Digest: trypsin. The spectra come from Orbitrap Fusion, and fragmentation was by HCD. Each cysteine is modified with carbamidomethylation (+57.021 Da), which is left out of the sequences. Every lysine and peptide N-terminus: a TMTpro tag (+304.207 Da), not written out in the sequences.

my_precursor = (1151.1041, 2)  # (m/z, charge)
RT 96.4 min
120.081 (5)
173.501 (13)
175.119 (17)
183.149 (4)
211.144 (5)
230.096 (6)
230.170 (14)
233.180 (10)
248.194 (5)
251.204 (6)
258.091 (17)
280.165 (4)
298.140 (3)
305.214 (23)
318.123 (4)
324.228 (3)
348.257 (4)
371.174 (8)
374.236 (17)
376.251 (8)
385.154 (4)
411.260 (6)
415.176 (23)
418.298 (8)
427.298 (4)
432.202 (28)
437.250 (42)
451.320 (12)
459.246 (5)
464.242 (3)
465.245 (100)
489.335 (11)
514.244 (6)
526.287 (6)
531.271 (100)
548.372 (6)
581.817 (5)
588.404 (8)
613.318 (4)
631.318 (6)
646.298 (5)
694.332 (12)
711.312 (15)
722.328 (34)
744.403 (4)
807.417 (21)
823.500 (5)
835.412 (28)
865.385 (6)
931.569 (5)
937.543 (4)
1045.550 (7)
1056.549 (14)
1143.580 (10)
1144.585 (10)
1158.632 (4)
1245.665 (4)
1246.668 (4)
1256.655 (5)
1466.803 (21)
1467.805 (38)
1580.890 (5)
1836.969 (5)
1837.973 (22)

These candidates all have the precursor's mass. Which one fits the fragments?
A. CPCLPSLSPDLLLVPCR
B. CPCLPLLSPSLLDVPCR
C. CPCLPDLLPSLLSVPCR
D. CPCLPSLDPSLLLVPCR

B, i.e. CPCLPLLSPSLLDVPCR.

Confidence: 99%
Explained peaks:
ion	m/z
y1	175.119
int LP-28	183.149
int LP	211.144
int PC-28	230.096
int PC	258.091
tag ion	305.214
y2-17	318.123
int LPL	324.228
int PCL	371.174
int PLLS	411.260
y3-17	415.176
y3	432.202
a1	437.250
b1	465.245
y4-17	514.244
int PSLLD	526.287
y4	531.271
y5	646.298
a3	694.332
b3	722.328
a4	807.417
b4	835.412
b6	1045.550
y9	1056.549
y10	1143.580
y10 iso1	1144.585
b7	1158.632
b8	1245.665
b8 iso1	1246.668
y11	1256.655
y13	1466.803
y16	1836.969